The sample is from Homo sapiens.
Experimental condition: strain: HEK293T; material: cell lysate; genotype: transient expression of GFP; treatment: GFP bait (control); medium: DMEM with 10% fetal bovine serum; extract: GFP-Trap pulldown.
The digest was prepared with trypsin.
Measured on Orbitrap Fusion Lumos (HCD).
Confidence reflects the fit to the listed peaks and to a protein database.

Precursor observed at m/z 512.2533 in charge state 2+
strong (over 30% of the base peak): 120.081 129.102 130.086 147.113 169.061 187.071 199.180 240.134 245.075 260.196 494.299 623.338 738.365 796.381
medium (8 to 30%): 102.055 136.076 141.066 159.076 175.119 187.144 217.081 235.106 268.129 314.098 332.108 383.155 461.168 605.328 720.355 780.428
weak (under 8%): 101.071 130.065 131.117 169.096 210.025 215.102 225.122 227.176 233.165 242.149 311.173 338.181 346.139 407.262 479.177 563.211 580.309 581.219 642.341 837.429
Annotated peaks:
147.113 y1
738.365 y6
130.086 y1-17
129.102 y1-18
169.061 b2-18
494.299 y4
187.071 b2
245.075 int. DE
260.196 y2
623.338 y5
120.081 immonium F
314.098 int. DES-18
268.129 b3-18
102.055 a1
383.155 b4-18
720.355 y6-18
605.328 y5-18
159.076 a2
217.081 int. ES
235.106 int. SF
332.108 int. DES
407.262 y3
479.177 int. DESF
837.429 y7
215.102 int. VD
Matches:
* EGVDESFIK (secure, 99%)
Elemental formula: C45H70N10O17; Monoisotopic mass: 1022.4920 Da; Precursor mass error: +0.0 ppm; Share of listed intensity explained: 71%; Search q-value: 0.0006; From protein: HEAT repeat-containing protein 1 (HEATR1, Q9H583); Residues: 511-519; Organism: Homo sapiens; Precursor neutral mass: 1022.492 Da; Order not shown by the fragments: E1-G2